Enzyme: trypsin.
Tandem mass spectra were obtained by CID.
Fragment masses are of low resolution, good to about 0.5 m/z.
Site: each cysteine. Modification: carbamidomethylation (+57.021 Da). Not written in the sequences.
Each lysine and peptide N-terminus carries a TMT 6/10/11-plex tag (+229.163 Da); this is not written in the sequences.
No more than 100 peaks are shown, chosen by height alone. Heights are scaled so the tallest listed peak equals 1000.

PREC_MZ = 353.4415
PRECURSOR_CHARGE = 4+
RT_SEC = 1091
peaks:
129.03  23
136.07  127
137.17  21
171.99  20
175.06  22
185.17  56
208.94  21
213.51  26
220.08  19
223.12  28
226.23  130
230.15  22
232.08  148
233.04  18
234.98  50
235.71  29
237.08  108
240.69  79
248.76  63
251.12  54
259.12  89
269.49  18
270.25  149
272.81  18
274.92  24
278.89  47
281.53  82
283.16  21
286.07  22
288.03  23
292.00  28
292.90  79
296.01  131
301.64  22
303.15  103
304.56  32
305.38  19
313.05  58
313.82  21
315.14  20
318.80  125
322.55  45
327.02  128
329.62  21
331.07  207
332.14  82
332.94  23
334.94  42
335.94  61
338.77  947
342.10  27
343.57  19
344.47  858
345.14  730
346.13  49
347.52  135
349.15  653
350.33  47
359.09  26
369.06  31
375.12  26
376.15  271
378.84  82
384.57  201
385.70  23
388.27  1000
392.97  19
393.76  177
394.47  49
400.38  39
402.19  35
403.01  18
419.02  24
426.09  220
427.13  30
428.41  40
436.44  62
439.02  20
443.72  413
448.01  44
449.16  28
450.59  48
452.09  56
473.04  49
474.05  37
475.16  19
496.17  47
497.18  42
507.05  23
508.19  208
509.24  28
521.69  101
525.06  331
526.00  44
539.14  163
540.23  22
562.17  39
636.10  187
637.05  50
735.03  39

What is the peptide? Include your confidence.
DYQVHIGHGR
How sure: almost certain, 99%

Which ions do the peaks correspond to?
immonium Y 136.07
y1 175.06
y6 3+ 226.23
y2 232.08
y7 3+ 259.12
y5 2+ 270.25
y6 2+ 338.77
b1 345.14
parent-H2O 4+ 349.15
y3 369.06
y7 2+ 388.27
y4 426.09
y4 isotope 427.13
b2 508.19
b2 isotope 509.24
b7 2+ 521.69
y5 539.14
y5 isotope 540.23
b3 636.10
b3 isotope 637.05